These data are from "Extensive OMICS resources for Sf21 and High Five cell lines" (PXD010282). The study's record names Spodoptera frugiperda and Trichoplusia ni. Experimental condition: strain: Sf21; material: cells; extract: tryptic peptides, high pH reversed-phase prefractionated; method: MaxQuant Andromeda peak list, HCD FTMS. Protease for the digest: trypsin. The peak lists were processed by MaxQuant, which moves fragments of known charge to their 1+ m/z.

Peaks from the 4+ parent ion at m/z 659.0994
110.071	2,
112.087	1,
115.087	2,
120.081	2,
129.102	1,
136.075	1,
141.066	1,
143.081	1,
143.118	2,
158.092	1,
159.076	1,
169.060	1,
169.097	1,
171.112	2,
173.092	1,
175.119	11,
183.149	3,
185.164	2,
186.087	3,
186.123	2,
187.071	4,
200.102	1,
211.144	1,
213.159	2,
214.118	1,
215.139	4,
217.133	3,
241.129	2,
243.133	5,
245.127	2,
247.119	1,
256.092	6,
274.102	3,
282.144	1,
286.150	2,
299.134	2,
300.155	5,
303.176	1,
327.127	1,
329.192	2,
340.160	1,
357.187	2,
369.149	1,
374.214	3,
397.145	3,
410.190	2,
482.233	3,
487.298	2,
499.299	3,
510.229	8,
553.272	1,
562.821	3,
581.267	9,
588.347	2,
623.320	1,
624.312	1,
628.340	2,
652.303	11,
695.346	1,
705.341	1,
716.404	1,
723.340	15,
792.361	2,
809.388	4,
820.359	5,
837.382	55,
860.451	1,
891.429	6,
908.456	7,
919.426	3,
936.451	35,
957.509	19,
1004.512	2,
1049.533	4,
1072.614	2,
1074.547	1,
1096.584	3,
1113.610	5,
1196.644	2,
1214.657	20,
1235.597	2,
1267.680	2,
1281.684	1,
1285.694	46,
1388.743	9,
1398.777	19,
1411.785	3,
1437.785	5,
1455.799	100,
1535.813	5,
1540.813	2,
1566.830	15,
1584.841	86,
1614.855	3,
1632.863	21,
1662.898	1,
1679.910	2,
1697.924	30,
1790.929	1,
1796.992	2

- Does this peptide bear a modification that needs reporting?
  No modifications to list.

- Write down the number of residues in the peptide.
  Peptide length = 27 residues.

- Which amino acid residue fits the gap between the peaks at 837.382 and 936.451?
  A gap of 99.069 fits valine (V), residue mass 99.068.

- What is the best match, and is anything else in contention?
  * SGDHLAAANVLEGLATRPGSGATLAQR [99%]

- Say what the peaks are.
    110.071 imm H
  112.087 imm R-NH3
  115.087 int. AA-CO
  143.081 int. AA
  143.118 int. GL-CO
  158.092 y1-NH3+
  159.076 int. EG-CO
  169.060 int. EG-H2O
  171.112 int. GL
  173.092 int. AT
  175.119 y1+
  185.164 int. VL-CO
  186.087 int. AN
  186.123 int. NV-CO
  187.071 int. EG
  200.102 int. AQ
  213.159 int. VL
  214.118 int. NV
  215.139 int. TL
  243.133 int. LE
  282.144 int. LEG-H2O
  286.150 y2-NH3+
  299.134 int. PGSG
  300.155 int. LEG
  303.176 y2+
  329.192 int. ATR
  357.187 y3-NH3+
  369.149 a4+
  374.214 y3+
  397.145 b4+
  410.190 b9-H2O++
  482.233 a5+
  487.298 y4+
  510.229 b5+
  553.272 a6+
  581.267 b6+
  588.347 y5+
  624.312 a7+
  652.303 b7+
  695.346 a8+
  716.404 y7+
  723.340 b8+
  809.388 a9+
  820.359 b9-NH3+
  837.382 b9+
  860.451 y9+
  908.456 a10+
  919.426 b10-NH3+
  936.451 b10+
  957.509 y10+
  1049.533 b11+
  1096.584 y11-NH3+
  1113.610 y11+
  1196.644 y12-H2O+
  1214.657 y12+
  1235.597 b13+
  1267.680 y13-H2O+
  1285.694 y13+
  1398.777 y14+
  1437.785 y15-H2O+
  1455.799 y15+
  1566.830 y16-H2O+
  1584.841 y16+
  1679.910 y17-H2O+
  1697.924 y17+
  1796.992 y18+

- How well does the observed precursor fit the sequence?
  Calculated m/z: 659.0993; error: +0.1 ppm.

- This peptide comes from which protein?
  SFRICE_000112 (SFRICE_000112, A0A2H1VZ07, Spodoptera frugiperda), residues 1060 to 1086; the same sequence is also encoded elsewhere (other genes: 2).